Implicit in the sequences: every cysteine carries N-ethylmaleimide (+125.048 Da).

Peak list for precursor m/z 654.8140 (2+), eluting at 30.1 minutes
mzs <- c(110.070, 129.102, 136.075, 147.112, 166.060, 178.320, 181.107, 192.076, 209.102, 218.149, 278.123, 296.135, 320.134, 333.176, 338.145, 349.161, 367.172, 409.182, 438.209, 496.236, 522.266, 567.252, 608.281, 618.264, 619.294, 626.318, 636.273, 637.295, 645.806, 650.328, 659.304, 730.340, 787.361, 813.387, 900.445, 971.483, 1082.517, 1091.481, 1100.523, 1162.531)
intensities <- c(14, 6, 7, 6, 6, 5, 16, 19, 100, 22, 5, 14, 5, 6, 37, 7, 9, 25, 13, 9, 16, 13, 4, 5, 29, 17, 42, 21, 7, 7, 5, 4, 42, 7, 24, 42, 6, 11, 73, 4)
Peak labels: 147.112 y1 +K; 218.149 y2 +A; 333.176 y3 +D; 496.236 y4 +Y; 659.304 y5 +Y; 730.340 y6 +A; 787.361 y7 +G; 900.445 y8 +I; 971.483 y9 +A; 1100.523 y10 +E; 619.294 y11 2+ +H; 209.102 b2 +AH; 338.145 b3 +E; 409.182 b4 +A; 522.266 b5 +I; 650.328 b7 +GA; 813.387 b8 +Y; 1091.481 b10 +YD; 129.102 y1-H2O; 1082.517 y10-H2O; 320.134 b3-H2O; 181.107 a2; 645.806 parent-H2O 2+; 110.070 H immonium; 136.075 Y immonium
Best match: AHEAIGAYYDAK
ID confidence: almost certain, 99%
Other possibilities: none found
Modifications: none
Theoretical neutral mass: 1307.6146 Da
Matched intensity: 74%
Cleavages seen: 11 of 11
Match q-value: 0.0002
Order not fixed by the main ion series: none

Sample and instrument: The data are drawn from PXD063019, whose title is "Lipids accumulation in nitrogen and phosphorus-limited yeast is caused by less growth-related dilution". The study's record names Yarrowia lipolytica and Rhodotorula toruloides. Recorded for this sample: strain: IFO0880; material: cells; method: label-free data-dependent acquisition, Orbitrap Fusion Lumos. The peptides result from digestion with trypsin. The fragments were produced by HCD.